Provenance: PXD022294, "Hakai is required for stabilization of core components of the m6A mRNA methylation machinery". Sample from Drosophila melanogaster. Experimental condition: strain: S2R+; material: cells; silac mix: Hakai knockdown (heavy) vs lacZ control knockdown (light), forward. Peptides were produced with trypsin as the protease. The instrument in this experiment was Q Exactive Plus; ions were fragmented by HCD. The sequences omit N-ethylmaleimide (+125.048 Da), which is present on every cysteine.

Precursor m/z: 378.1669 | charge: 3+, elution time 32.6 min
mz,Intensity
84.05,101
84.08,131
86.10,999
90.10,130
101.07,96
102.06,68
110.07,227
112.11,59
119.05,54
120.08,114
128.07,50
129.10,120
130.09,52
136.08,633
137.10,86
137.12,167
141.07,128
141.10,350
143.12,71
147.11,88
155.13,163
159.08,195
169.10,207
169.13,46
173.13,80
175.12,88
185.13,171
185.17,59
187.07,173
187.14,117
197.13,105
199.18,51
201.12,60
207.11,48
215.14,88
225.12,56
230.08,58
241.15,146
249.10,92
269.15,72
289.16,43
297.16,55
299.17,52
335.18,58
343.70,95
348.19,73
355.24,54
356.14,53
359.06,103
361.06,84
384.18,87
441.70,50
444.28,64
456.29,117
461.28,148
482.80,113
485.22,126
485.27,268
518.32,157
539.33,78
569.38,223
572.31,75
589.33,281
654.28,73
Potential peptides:
* YSDLCHNR (0.99)
Mods: only the fixed ones
Formula: C47H69N15O16S
Calculated mass: 1131.4767 Da
Mass error: +1.9 ppm
Explained intensity: 28%
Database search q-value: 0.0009
Source protein: Probable arginine--tRNA ligase, cytoplasmic (ArgRS, Q9VXN4)
Protein positions: 511-518
Observed mass: 1131.479 Da
Residues whose order the peaks leave open: C5-H6
Explained peaks:
86.10,immonium L/I
110.07,immonium H
136.08,immonium Y
175.12,y1
289.16,y2
384.18,y5++
441.70,y6++
485.22,y7++
654.28,y4